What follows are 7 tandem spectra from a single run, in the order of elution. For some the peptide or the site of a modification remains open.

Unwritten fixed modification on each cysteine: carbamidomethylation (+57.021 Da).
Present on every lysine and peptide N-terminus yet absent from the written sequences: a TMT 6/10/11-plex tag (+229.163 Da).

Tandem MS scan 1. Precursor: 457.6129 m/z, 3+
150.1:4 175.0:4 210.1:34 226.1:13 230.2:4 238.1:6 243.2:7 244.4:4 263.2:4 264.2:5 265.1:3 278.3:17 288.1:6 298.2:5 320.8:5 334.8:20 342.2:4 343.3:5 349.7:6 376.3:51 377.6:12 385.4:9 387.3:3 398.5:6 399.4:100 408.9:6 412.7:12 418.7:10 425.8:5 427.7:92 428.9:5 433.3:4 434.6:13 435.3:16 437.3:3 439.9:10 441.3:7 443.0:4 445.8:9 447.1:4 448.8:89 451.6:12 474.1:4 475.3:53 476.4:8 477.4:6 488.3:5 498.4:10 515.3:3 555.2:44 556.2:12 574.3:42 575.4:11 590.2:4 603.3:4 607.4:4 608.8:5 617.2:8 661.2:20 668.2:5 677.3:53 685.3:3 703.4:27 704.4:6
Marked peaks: 278.3 is b3²⁺ | 334.8 is b4²⁺ | 376.3 is y1 | 399.4 is b5²⁺ | 439.9 is b6-H2O²⁺ | 448.8 is b6²⁺ | 451.6 is precursor-H2O³⁺ | 475.3 is y2 | 476.4 is y2 13C | 498.4 is b7²⁺ | 555.2 is b3 | 556.2 is b3 13C | 574.3 is y3 | 575.4 is y3 13C | 668.2 is b4 | 703.4 is y4 | 704.4 is y4 13C
Sequence: MGHIEVVK, probability 99%

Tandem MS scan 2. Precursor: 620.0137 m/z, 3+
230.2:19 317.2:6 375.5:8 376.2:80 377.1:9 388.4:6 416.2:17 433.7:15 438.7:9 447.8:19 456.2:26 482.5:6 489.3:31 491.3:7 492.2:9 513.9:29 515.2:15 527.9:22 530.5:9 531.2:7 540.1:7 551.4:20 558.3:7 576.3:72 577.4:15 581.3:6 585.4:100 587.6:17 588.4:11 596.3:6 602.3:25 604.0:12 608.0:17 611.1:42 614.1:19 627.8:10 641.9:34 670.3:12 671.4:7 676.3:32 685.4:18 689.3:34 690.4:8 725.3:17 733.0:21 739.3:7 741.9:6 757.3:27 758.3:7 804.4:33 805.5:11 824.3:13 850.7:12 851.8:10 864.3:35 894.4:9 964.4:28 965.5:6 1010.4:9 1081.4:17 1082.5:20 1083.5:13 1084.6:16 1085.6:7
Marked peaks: 376.2 is y1 | 377.1 is y1 13C | 438.7 is b7-H2O²⁺ | 447.8 is b7²⁺ | 482.5 is y6²⁺ | 489.3 is y2 | 527.9 is b8²⁺ | 551.4 is y7²⁺ | 558.3 is y3-H2O | 576.3 is y3 | 577.4 is y3 13C | 585.4 is b9²⁺ | 596.3 is b4-NH3 | 641.9 is b10²⁺ | 670.3 is b5 | 676.3 is b11-H2O²⁺ | 685.4 is b11²⁺ | 689.3 is y4 | 690.4 is y4 13C | 739.3 is b6-H2O | 741.9 is b12²⁺ | 757.3 is b6 | 758.3 is b6 13C | 804.4 is y5 | 805.5 is y5 13C | 894.4 is b7 | 964.4 is y6 | 965.5 is y6 13C
Sequence: VANVGSHCDLSLK, probability 99%

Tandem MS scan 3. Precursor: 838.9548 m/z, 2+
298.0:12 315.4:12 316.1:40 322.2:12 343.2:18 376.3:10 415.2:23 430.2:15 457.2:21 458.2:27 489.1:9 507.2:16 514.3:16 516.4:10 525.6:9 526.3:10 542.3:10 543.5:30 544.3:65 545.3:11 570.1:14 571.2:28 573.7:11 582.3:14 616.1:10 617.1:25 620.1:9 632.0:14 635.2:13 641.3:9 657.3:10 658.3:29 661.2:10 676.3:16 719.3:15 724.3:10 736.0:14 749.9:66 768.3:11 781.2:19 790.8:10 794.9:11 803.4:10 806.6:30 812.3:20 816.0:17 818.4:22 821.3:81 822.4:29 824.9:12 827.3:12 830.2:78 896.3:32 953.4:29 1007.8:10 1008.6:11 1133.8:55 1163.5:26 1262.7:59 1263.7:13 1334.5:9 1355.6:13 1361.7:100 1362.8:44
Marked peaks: 298.0 is y2-H2O | 316.1 is y2 | 343.2 is b1 | 415.2 is y3 | 430.2 is b2 | 514.3 is y4 | 516.4 is a3 | 526.3 is b3-H2O | 544.3 is b3 | 545.3 is b3 13C | 641.3 is b4 | 724.3 is y6 | 749.9 is b13²⁺ | 781.2 is y7 | 830.2 is precursor-H2O²⁺ | 953.4 is b8 | 1133.8 is y11 | 1163.5 is b10 | 1262.7 is b11 | 1263.7 is b11 13C | 1334.5 is y13 | 1361.7 is b12 | 1362.8 is b12 13C
Sequence: LSNPPSAGPIVVHC, probability 99%

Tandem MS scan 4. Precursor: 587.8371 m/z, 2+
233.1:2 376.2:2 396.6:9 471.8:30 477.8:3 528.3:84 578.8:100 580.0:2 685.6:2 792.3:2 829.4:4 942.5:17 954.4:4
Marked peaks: 233.1 is y2 | 578.8 is precursor-H2O²⁺ | 942.5 is b6
Sequence: VGWEQLLT, probability 80%

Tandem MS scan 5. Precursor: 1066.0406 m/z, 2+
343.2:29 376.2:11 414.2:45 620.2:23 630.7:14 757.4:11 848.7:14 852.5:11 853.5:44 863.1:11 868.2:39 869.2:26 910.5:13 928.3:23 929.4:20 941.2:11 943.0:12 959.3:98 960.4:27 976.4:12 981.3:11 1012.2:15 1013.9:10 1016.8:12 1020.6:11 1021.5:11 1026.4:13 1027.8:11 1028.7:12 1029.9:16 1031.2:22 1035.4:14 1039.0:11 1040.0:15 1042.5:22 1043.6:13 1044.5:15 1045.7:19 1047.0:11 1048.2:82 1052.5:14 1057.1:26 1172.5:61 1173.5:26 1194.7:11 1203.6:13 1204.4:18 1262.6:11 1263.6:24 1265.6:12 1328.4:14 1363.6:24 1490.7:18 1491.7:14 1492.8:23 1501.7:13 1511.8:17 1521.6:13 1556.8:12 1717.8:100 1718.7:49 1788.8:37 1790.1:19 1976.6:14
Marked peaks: 343.2 is b1 | 414.2 is b2 | 620.2 is y4 | 910.5 is b6-H2O | 928.3 is b6 | 959.3 is y7 | 960.4 is y7 13C | 1042.5 is b7-NH3 | 1043.6 is b7-NH3 13C | 1057.1 is precursor-H2O²⁺ | 1172.5 is b8 | 1173.5 is b8 13C | 1203.6 is y9 | 1492.8 is y11 | 1511.8 is b11 | 1717.8 is y13 | 1718.7 is y13 13C | 1788.8 is y14
Sequence: IAPQCEMIPIEWVCR, probability 70%

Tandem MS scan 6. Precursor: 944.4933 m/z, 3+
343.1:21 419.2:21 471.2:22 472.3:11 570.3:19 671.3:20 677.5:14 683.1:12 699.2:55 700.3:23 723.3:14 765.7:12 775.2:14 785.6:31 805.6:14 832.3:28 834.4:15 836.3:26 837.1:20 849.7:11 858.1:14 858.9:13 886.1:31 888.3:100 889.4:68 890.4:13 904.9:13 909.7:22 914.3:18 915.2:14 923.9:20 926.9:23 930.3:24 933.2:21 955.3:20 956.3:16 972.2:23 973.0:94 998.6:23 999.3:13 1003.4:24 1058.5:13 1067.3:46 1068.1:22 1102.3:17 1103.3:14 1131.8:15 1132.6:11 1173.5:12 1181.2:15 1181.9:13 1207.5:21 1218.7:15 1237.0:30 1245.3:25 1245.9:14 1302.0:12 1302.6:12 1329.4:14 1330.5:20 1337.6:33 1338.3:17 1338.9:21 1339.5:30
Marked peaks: 343.1 is b1 | 419.2 is y3 | 471.2 is b2 | 570.3 is b3 | 699.2 is b4 | 700.3 is b4 13C | 775.2 is y6 | 836.3 is b5 | 888.3 is y7 | 889.4 is y7 13C | 933.2 is b6 | 972.2 is b15²⁺ | 998.6 is y17²⁺ | 1003.4 is y8 | 1067.3 is y18²⁺ | 1131.8 is y19²⁺ | 1173.5 is y10 | 1181.2 is y20²⁺ | 1245.3 is y21²⁺
Sequence: LQVEHPVTECITGLDLVQEMIR with a sodium ion in place of a proton (+21.982 Da); the site is not settled, probability 90%

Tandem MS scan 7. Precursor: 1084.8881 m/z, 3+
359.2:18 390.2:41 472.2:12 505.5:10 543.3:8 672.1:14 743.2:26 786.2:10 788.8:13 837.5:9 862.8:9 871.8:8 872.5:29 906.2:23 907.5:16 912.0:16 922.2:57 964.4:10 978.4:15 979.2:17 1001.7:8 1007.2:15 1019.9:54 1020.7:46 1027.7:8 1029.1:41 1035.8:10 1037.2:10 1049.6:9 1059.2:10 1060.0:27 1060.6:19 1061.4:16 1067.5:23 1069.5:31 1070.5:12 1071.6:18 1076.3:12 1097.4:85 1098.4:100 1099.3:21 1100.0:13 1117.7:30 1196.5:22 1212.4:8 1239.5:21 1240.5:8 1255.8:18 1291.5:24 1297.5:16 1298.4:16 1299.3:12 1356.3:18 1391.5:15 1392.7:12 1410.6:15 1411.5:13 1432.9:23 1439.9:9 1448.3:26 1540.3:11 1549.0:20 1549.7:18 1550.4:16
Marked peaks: none
Sequence: no confident match

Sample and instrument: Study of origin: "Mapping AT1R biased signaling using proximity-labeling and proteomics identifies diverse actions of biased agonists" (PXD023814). This sample is of Homo sapiens origin. Conditions of this sample: material: cells (streptavidin-enriched proximity-labeled proteins); genotype: doxycycline-inducible AT1R-APEX overexpression; extract: biotin-streptavidin enrichment; method: TMT multiplexed labeling, Orbitrap. Proteolysis was carried out with trypsin. The fragmentation method was CID. Fragment tolerance: 0.5 m/z.